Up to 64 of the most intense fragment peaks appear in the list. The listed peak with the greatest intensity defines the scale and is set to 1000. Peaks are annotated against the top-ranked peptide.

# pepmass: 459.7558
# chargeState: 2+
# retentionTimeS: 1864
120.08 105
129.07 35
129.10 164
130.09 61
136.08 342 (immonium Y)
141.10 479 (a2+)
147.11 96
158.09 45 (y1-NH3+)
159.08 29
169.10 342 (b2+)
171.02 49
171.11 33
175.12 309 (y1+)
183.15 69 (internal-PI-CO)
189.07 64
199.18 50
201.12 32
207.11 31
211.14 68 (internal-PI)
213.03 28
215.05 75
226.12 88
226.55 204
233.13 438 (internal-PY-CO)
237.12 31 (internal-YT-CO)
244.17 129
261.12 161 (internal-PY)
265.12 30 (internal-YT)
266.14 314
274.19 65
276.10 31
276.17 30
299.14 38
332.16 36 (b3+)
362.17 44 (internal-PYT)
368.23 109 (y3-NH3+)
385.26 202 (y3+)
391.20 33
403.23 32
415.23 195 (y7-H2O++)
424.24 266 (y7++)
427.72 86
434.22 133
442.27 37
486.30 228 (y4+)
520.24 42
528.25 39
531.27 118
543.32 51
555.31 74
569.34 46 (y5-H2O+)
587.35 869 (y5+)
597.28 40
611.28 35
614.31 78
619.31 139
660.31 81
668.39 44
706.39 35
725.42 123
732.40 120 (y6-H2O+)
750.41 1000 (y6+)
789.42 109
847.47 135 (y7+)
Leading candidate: APYTTPIR
Conf.: confident, 99%
Matched intensity: 64%
Bonds covered: 6 of 7
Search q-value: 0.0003
Protein: Probable glycine dehydrogenase (decarboxylating) subunit 2 (gcvPB, A0ABX5QRC0)
Location: 453-460
Organism: Fervidobacterium changbaicum
Stretches of unproven order: P6-I7
Further peaks fit a co-eluting peptide: MGIVEM(ox)PK/2 at m/z 460.73, with y1+ (147.11), b2+ (189.07), y2+ (244.17), y3+ (391.20), y4+ (520.24), y5+ (619.31), y7+ (789.42)

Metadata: The material is from Fervidobacterium changbaicum. Bead-beating protein extraction, short SDS-PAGE migration, single band excision, cysteine alkylation, trypsin digestion; Exploris 480 data-dependent acquisition, label-free spectral counting. Experimental condition: strain: CBS-1; genome: CP026721. Digestion enzyme: trypsin. MS/MS acquired on Orbitrap Exploris 480.